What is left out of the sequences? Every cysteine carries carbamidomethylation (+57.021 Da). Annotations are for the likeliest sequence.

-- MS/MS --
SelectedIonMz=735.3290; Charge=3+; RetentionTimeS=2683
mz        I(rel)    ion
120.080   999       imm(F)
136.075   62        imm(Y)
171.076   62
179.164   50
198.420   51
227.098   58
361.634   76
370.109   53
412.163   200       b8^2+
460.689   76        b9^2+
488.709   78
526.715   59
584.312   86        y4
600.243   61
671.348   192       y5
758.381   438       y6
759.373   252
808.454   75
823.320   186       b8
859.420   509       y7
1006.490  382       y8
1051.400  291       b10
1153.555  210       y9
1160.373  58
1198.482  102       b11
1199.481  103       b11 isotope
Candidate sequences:
- TPEGEHGDPMFFTSSYVFR (90%)
PTMs: none | Elemental formula: C100H138N24O31S | Theoretical neutral mass: 2202.9681 Da | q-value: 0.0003 | Precursor neutral mass: 2202.965 Da | Residues the ladder does not order: T1-D8, Y16-R19

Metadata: The sample was digested using trypsin. The mass spectrometer used was Orbitrap Exploris 480, with HCD as the fragmentation method.